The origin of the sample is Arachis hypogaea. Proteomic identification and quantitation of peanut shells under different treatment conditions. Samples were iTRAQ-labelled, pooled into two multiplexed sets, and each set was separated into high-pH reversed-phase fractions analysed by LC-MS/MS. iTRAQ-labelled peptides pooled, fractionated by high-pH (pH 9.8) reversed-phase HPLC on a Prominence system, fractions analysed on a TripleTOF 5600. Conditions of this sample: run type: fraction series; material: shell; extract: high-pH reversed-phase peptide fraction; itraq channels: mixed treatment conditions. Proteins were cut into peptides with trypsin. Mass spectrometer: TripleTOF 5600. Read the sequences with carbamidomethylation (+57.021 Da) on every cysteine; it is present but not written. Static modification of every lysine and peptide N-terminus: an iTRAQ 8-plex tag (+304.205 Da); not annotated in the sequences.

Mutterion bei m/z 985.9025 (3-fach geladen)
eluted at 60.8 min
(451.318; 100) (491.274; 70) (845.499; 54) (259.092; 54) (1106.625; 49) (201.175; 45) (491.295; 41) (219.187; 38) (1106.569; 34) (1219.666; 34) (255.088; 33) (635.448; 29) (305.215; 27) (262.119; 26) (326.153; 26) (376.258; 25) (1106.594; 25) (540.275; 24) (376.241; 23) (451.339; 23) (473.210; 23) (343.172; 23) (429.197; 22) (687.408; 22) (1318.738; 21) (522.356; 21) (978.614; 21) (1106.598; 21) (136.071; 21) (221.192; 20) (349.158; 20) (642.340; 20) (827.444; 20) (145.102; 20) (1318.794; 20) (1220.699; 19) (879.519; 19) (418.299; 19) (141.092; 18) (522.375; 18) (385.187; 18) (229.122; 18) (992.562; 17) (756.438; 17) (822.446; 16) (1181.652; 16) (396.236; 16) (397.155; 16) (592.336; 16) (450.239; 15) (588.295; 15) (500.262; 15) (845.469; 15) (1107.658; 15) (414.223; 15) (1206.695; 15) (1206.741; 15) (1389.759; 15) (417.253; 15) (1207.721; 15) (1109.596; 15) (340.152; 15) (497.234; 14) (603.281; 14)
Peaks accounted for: 262.119 = int(FGG); 305.215 = intact tag; 451.318 = y1+; 491.274 = b2+; 522.356 = y2+; 635.448 = y3+; 687.408 = b4+; 827.444 = b6-H2O+; 845.469 = b6+; 1106.569 = b9+; 1206.695 = y8+; 1219.666 = b10+; 1318.738 = b11+; 1389.759 = b12+
Match: ADPVSAFGGIVAFNVEVDEVLAK - very strong, 99%
Formula: C121[13C]14H215N31[15N]2O40
Monoisotopic mass: 2954.6214 Da
Explained intensity: 29%
Backbone bonds with an ion: 11 of 22
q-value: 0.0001